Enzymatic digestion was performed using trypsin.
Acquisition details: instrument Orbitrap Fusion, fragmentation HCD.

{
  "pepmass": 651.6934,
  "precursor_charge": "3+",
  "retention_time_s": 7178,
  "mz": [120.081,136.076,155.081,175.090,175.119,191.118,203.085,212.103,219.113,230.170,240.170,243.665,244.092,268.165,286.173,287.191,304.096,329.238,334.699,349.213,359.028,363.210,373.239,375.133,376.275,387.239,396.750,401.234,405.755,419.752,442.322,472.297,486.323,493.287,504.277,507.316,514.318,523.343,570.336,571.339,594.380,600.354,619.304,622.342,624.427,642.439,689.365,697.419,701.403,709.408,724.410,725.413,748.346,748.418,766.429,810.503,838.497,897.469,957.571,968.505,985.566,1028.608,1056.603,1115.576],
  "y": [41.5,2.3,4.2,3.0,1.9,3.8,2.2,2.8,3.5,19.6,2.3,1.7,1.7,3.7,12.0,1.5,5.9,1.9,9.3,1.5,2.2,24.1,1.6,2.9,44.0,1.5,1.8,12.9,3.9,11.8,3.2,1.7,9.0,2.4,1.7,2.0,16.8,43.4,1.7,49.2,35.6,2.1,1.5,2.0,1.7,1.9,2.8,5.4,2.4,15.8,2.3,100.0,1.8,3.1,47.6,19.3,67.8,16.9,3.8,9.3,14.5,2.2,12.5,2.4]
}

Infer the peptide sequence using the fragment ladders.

Precursor: m/z 651.6934; charge: 3+; neutral mass: 1952.058 Da.

Start at 19.018 (water plus a proton) and follow the y series from the C-terminus:
y1 376.275: +357.257 = K(+229.16)
y2 523.343: +147.068 = F
y3 594.380: +71.037 = A
y4 709.408: +115.028 = D
y5 766.429: +57.021 = G
y6 897.469: +131.040 = M
y7 968.505: +71.036 = A
y8 1115.576: +147.071 = F
Taking the last y ion from MH+ leaves 837.49 = a stretch of undetermined residues

b-ion ladder, read starting at the N-terminus, from a single proton (1.007):
b1 287.191: +286.184 = G with the terminal +229.16
b2 401.234: +114.043 = N
b3 514.318: +113.084 = L/I
b4 571.339: +57.021 = G
b6 725.413: +154.074 = tentatively G + P, order unknown
b7 838.497: +113.084 = L/I
b8 985.566: +147.069 = F
b9 1056.603: +71.037 = A

From these steps alone: (+229.16)-GNLG{154.074}LFAMGDAFK(+229.16). L is written for L/I.

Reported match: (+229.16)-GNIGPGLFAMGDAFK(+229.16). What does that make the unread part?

PG weighs 154.074, for the gap of 154.074.
The peptide's calculated mass is 1952.060 Da.

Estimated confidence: 99%
Peak annotations: 376.275 [y1+], 523.343 [y2+], 594.380 [y3+], 709.408 [y4+], 766.429 [y5+], 897.469 [y6+], 968.505 [y7+], 1115.576 [y8+], 287.191 [b1+], 401.234 [b2+], 514.318 [b3+], 571.339 [b4+], 725.413 [b6+], 838.497 [b7+], 985.566 [b8+], 1056.603 [b9+], 748.418 [y5-H2O+], 373.239 [a2+], 486.323 [a3+], 697.419 [a6+], 810.503 [a7+], 957.571 [a8+], 1028.608 [a9+], 155.081 [int(GP)], 175.090 [int(AM-CO)], 191.118 [int(FA-CO)], 203.085 [int(AM)], 212.103 [int(GPG)], 219.113 [int(FA)], 244.092 [int(GDA)], 268.165 [int(IGP)], 304.096 [int(MGD)], 375.133 [int(AMGD)], 120.081 [immonium F], 230.170 [whole tag]